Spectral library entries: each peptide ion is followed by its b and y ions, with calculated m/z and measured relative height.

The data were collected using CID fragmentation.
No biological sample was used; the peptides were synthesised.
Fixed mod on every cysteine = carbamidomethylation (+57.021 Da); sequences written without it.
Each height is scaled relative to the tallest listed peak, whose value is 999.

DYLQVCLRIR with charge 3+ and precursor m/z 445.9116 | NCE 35
[175.1190, 7] (y1); [222.6557, 12] (y3++); [279.0975, 247] (b2); [279.1977, 247] (y4++); [288.2030, 10] (y2);
[359.2130, 83] (y5++); [392.1816, 82] (b3); [408.7473, 274] (y6++); [472.7766, 436] (y7++); [520.2402, 21] (b4);
[524.7659, 13] (b8++); [529.3186, 999] (y8++); [557.3882, 1] (y4); [581.3079, 2] (b9++); [610.8502, 5] (y9++);
[619.3086, 23] (b5); [717.4188, 1] (y5); [779.3392, 1] (b6); [892.4233, 1] (b7)

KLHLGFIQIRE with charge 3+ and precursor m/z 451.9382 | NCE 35
[148.0604, 19] (y1); [190.1263, 3] (b3++); [209.1264, 5] (y3++); [242.1863, 40] (b2); [246.6683, 15] (b4++);
[273.1557, 64] (y4++); [275.1790, 39] (b5++); [304.1616, 93] (y2); [329.6978, 182] (y5++); [348.7132, 217] (b6++);
[379.2452, 104] (b3); [403.2320, 159] (y6++); [405.2552, 822] (b7++); [417.2456, 481] (y3); [431.7427, 22] (y7++);
[469.2845, 237] (b8++); [488.2847, 91] (y8++); [492.3293, 51] (b4); [525.8266, 50] (b9++); [545.3042, 999] (y4);
[549.3508, 53] (b5); [556.8142, 67] (y9++); [603.8771, 74] (b10++); [613.3562, 84] (y10++); [658.3882, 182] (y5);
[696.4191, 188] (b6); [805.4567, 42] (y6); [809.5032, 65] (b7); [862.4781, 51] (y7); [937.5618, 8] (b8);
[975.5622, 7] (y8); [1050.6459, 1] (b9)

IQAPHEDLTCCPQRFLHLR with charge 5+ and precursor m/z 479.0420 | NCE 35
[175.1190, 3] (y1); [213.1346, 5] (y3++); [229.1430, 1] (y5+++); [242.1499, 60] (b2); [274.1530, 19] (b5++);
[281.1767, 1] (y6+++); [288.2030, 11] (y2); [313.1870, 7] (b3); [338.6743, 10] (b6++); [343.2108, 1] (y5++);
[356.2138, 23] (y8+++); [396.1878, 5] (b7++); [409.5573, 11] (y9+++); [410.2398, 4] (b4); [421.2614, 9] (y6++);
[425.2619, 31] (y3); [452.7298, 18] (b8++); [462.9009, 41] (y10+++); [496.5835, 424] (y11+++); [503.2536, 16] (b9++);
[533.8171, 196] (y8++); [534.2781, 157] (y12+++); [538.3460, 999] (y4); [547.2987, 8] (b5); [569.5961, 7] (b14+++);
[572.6205, 35] (y13+++); [583.2690, 10] (b10++); [613.8324, 86] (y9++); [615.6346, 24] (y14+++); [618.6189, 6] (b15+++);
[656.3136, 2] (b16+++); [661.3210, 42] (y15+++); [663.2843, 10] (b11++); [676.3413, 3] (b6); [685.4144, 6] (y5);
[693.6719, 145] (y16+++); [693.8477, 145] (y10++); [701.9999, 2] (b17+++); [711.8107, 1] (b12++); [717.3510, 2] (y17+++);
[739.6946, 1] (b18+++); [744.3716, 41] (y11++); [791.3682, 2] (b7); [800.9136, 4] (y12++); [853.8905, 2] (b14++);
[858.4271, 8] (y13++); [904.4523, 1] (b8); [922.9484, 2] (y14++); [927.4247, 2] (b15++); [969.5741, 1] (y7);
[1005.5000, 1] (b9); [1052.4962, 1] (b17++); [1075.5227, 1] (y17++); [1165.5306, 1] (b10)

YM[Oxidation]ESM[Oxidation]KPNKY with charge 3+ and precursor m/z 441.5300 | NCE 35
[182.0812, 112] (y1); [261.1396, 69] (y4++); [310.1761, 25] (y2); [311.1060, 205] (b2); [325.1870, 42] (y5++);
[398.7047, 286] (y6++); [401.6591, 55] (b6++); [424.2191, 111] (y3); [440.1486, 1] (b3); [442.2207, 2] (y7++);
[450.1855, 9] (b7++); [506.7420, 959] (y8++); [507.2070, 444] (b8++); [521.2719, 309] (y4); [527.1806, 28] (b4);
[571.2545, 219] (b9++); [580.2598, 999] (y9++); [649.3668, 41] (y5); [674.2160, 45] (b5); [796.4022, 8] (y6);
[802.3110, 12] (b6); [883.4342, 6] (y7); [899.3638, 1] (b7); [1012.4768, 1] (y8); [1013.4067, 5] (b8)

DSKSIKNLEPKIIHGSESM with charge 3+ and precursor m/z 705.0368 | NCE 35
[203.0663, 3] (b2); [237.0903, 85] (y2); [324.1263, 6] (y6++); [330.1898, 31] (b6++); [331.1612, 34] (b3);
[366.1329, 24] (y3); [380.6683, 4] (y7++); [387.2112, 12] (b7++); [418.1932, 63] (b4); [437.2104, 23] (y8++);
[453.1650, 33] (y4); [501.2579, 15] (y9++); [508.2746, 151] (b9++); [510.1864, 96] (y5); [531.2773, 111] (b5);
[549.7842, 928] (y10++); [556.8010, 47] (b10++); [620.8484, 540] (b11++); [647.2454, 327] (y6); [659.3723, 92] (b6);
[670.8476, 42] (y12++); [677.3904, 135] (b12++); [727.8690, 55] (y13++); [733.9325, 185] (b13++); [760.3294, 122] (y7);
[791.9165, 147] (y14++); [802.4620, 415] (b14++); [830.9727, 97] (b15++); [848.4586, 182] (y15++); [873.4135, 167] (y8);
[874.4887, 329] (b16++); [886.4993, 71] (b8); [891.9745, 999] (y16++); [939.0100, 428] (b17++); [956.0220, 90] (y17++);
[999.5381, 44] (y18++); [1001.5084, 40] (y9); [1015.5419, 580] (b9); [1098.5612, 472] (y10); [1112.5946, 7] (b10);
[1227.6038, 24] (y11); [1240.6896, 6] (b11); [1340.6879, 8] (y12); [1353.7737, 4] (b12); [1454.7308, 9] (y13);
[1466.8577, 3] (b13); [1582.8258, 1] (y14)

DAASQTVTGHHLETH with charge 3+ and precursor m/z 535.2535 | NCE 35
[156.0768, 34] (y1); [187.0713, 92] (b2); [250.1292, 3] (y4++); [257.1244, 49] (y2); [258.1085, 61] (b3);
[318.6586, 19] (y5++); [345.1405, 36] (b4); [386.1670, 21] (y3); [387.1881, 32] (y6++); [415.6988, 88] (y7++);
[466.2227, 172] (y8++); [473.1991, 167] (b5); [499.2511, 311] (y4); [515.7569, 204] (y9++); [553.2547, 29] (b11++);
[566.2807, 228] (y10++); [574.2467, 31] (b6); [609.7968, 23] (b12++); [630.3100, 125] (y11++); [636.3100, 53] (y5);
[673.8260, 987] (y12++); [674.3180, 987] (b13++); [709.3445, 999] (y13++); [724.8419, 126] (b14++); [744.8631, 29] (y14++);
[773.3689, 14] (y6); [774.3629, 19] (b8); [830.3904, 17] (y7); [831.3843, 10] (b9); [931.4380, 27] (y8);
[968.4432, 5] (b10); [1030.5065, 3] (y9); [1105.5021, 1] (b11); [1131.5542, 4] (y10); [1218.5862, 1] (b12);
[1259.6127, 1] (y11)

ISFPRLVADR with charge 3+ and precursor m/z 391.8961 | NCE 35
[175.1190, 12] (y1); [181.0951, 1] (y3++); [201.1234, 110] (b2); [230.6293, 1] (y4++); [287.1714, 1] (y5++);
[290.1459, 2] (y2); [301.1765, 2] (b5++); [348.1918, 4] (b3); [357.7185, 4] (b6++); [361.1830, 18] (y3);
[365.2219, 4] (y6++); [407.2527, 8] (b7++); [413.7483, 173] (y7++); [442.7713, 1] (b8++); [445.2445, 1] (b4);
[460.2514, 3] (y4); [487.2825, 999] (y8++); [500.2847, 6] (b9++); [530.7985, 557] (y9++); [573.3355, 2] (y5);
[601.3456, 1] (b5); [714.4297, 1] (b6); [813.4981, 1] (b7); [826.4894, 1] (y7)

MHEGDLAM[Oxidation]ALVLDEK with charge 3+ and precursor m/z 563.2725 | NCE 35
[199.5783, 8] (b3++); [228.0890, 8] (b4++); [276.1554, 24] (y2); [302.1711, 39] (y5++); [342.1445, 10] (b6++);
[358.7131, 47] (y6++); [377.6631, 10] (b7++); [391.1823, 235] (y3); [394.2316, 28] (y7++); [398.1493, 18] (b3);
[451.1808, 82] (b8++); [455.1707, 13] (b4); [467.7493, 7] (y8++); [486.6993, 308] (b9++); [503.2679, 411] (y9++);
[504.2664, 364] (y4); [543.2413, 999] (b10++); [570.1977, 6] (b5); [592.7756, 679] (b11++); [603.3348, 457] (y5);
[617.3234, 13] (y11++); [645.8341, 4] (y12++); [649.3176, 253] (b12++); [683.2817, 4] (b6); [706.8311, 74] (b13++);
[716.4189, 231] (y6); [754.3188, 14] (b7); [771.3524, 76] (b14++); [778.8849, 7] (y14++); [787.4560, 88] (y7);
[901.3542, 24] (b8); [934.4914, 1] (y8); [972.3914, 158] (b9); [1085.4755, 50] (b10); [1184.5438, 4] (b11)

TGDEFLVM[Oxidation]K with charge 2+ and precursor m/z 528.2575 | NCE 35
[159.0764, 95] (b2); [274.1034, 347] (b3); [294.1482, 430] (y2); [327.1882, 28] (y5++); [393.2166, 601] (y3);
[403.1460, 411] (b4); [449.2230, 142] (y7++); [477.7337, 118] (y8++); [506.3007, 970] (y4); [550.2144, 247] (b5);
[653.3691, 999] (y5); [663.2985, 286] (b6); [762.3668, 242] (b7); [782.4117, 536] (y6); [897.4387, 587] (y7);
[909.4022, 249] (b8); [954.4601, 154] (y8)

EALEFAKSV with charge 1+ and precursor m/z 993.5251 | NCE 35
[314.1711, 27] (b3); [333.2133, 115] (y3); [404.2504, 109] (y4); [443.2137, 68] (b4); [551.3188, 183] (y5);
[590.2820, 179] (b5); [661.3192, 647] (b6); [680.3614, 80] (y6); [789.4141, 244] (b7); [793.4454, 84] (y7);
[864.4825, 64] (y8); [876.4462, 999] (b8)

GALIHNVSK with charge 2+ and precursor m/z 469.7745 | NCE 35
[147.1128, 27] (y1); [224.1317, 4] (y4++); [234.1448, 96] (y2); [242.1499, 358] (b3); [292.6612, 82] (y5++);
[303.6715, 1] (b6++); [333.2133, 39] (y3); [349.2032, 207] (y6++); [353.2057, 2] (b7++); [355.2340, 72] (b4);
[396.7218, 34] (b8++); [405.7452, 587] (y7++); [441.2638, 64] (y8++); [447.2562, 290] (y4); [492.2929, 125] (b5);
[584.3151, 999] (y5); [606.3358, 39] (b6); [697.3992, 459] (y6); [705.4042, 150] (b7); [792.4363, 133] (b8);
[810.4832, 105] (y7)

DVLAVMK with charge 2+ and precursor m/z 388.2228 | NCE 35
[147.1128, 14] (y1); [215.1026, 388] (b2); [278.1533, 22] (y2); [281.1751, 5] (y5++); [328.1867, 55] (b3);
[330.7093, 4] (y6++); [377.2217, 29] (y3); [399.2238, 16] (b4); [448.2588, 116] (y4); [498.2922, 19] (b5);
[561.3429, 999] (y5); [629.3327, 15] (b6)